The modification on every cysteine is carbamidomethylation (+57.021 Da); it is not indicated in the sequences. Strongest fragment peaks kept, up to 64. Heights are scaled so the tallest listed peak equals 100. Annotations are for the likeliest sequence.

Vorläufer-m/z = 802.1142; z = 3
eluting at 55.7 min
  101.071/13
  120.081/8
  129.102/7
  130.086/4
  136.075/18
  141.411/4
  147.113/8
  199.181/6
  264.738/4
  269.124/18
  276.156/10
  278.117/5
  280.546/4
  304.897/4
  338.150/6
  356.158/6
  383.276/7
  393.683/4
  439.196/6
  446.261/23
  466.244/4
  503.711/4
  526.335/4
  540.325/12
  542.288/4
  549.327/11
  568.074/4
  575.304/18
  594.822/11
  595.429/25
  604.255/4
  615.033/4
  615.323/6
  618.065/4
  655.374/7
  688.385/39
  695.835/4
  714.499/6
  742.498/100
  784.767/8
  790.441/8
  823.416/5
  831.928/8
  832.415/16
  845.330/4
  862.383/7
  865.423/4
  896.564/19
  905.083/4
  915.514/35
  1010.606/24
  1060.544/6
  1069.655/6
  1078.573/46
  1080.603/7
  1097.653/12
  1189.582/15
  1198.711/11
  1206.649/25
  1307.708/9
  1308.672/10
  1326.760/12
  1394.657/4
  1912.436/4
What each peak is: y1 +K at 147.11 | y2 +E at 276.16 | y4 +GL at 446.26 | y5 +E at 575.30 | y6 +L at 688.39 | y8 +NI at 915.51 | y9 +Y at 1078.57 | y10 +Q at 1206.65 | y11 +T at 1307.71 | y15 2+ at 831.93 | b3 +IIR at 383.28 | b5 +VL at 595.43 | b6 +F at 742.50 | b8 +PG at 896.56 | b9 +N at 1010.61 | b10 +S at 1097.65 | b10 2+ at 549.33 | b11 +T at 1198.71 | b12 +Q at 1326.76 | y1-H2O at 129.10 | y1-NH3 at 130.09 | y10-H2O 2+ at 594.82 | y15-NH3 2+ at 823.42 | b10-NH3 at 1080.60 | b10-H2O 2+ at 540.33 | b12-NH3 2+ at 655.37 | a2 at 199.18 | a6 at 714.50 | a10 at 1069.66 | int(PGN) at 269.12 | int(PGNS) at 356.16 | Imm-Q at 101.07 | Imm-F at 120.08 | Imm-Y at 136.08
Suggested sequence: IIRVLFPGNSTQYNILEGLEK
Confidence in the match: almost certain, 99%
Other contenders: none found
Formula: C110H178N28O32 | Calculated monoisotopic mass: 2403.3162 Da | Share of listed intensity explained: 77% | Bonds covered: 14 of 20 | Source protein: Microtubule-associated protein 1B (MAP1B, P46821) | Protein positions: 484-504 | Order not fixed by the main ion series: I1-R3, V4-L5, P7-G8, N14-I15, G18-L19

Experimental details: The sample was taken from Homo sapiens. Digestion enzyme: trypsin. For these spectra the fragmentation method was HCD.